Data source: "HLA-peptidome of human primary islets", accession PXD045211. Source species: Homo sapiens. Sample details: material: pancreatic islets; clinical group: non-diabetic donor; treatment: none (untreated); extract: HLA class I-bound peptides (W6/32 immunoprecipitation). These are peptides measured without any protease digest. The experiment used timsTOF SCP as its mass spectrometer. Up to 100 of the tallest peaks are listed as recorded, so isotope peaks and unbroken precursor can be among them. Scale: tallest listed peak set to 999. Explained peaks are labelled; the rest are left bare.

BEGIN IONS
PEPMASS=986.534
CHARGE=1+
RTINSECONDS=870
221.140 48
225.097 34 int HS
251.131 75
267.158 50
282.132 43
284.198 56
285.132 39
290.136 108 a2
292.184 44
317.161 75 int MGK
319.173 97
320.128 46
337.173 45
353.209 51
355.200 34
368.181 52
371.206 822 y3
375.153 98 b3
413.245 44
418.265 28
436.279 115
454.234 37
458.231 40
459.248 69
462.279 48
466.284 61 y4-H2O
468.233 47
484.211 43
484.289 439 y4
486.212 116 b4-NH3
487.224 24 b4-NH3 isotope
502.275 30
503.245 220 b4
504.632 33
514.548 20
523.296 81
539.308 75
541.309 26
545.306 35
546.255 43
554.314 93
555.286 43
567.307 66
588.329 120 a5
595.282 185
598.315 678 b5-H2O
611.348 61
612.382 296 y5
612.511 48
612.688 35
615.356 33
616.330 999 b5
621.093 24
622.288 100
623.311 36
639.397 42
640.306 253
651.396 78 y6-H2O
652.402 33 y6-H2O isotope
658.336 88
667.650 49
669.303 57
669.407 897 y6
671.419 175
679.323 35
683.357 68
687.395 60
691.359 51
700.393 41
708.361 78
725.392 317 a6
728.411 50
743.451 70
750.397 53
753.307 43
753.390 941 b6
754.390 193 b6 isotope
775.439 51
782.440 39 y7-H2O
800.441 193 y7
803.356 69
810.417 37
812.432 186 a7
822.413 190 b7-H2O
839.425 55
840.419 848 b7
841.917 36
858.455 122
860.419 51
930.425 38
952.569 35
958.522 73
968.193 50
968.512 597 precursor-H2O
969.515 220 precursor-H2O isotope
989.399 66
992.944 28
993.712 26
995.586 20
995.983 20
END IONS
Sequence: WMGKIHSK (near certain, 99%)
Theoretical neutral mass: 985.5168 Da
Share of listed intensity explained: 68%
Bonds covered: 7 of 7
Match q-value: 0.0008
Organism: Homo sapiens